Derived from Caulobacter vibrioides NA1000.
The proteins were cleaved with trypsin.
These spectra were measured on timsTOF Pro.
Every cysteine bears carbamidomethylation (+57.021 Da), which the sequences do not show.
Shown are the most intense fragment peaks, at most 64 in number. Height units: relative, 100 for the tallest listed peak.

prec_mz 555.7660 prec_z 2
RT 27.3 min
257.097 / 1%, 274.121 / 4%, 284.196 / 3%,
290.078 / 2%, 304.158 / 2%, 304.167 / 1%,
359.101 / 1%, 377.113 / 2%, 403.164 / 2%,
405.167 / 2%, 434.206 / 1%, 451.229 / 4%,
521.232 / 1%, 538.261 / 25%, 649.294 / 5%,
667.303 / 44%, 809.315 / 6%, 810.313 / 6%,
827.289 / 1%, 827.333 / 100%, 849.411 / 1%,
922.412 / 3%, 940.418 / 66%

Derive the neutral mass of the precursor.
By the relation M = (m/z − 1.00728) × 2, M is 1109.517 Da.

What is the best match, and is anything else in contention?
AVICESFER
Certainty: 99%

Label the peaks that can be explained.
274.121: internal IC
284.196: b3
290.078: internal CE
304.158: y2
359.101: internal CES-H2O
377.113: internal CES
403.164: internal ICE
405.167: y6-H2O++
434.206: y3-NH3
451.229: y3
521.232: y4-NH3
538.261: y4
649.294: y5-H2O
667.303: y5
810.313: y6-NH3
827.333: y6
922.412: y7-H2O
940.418: y7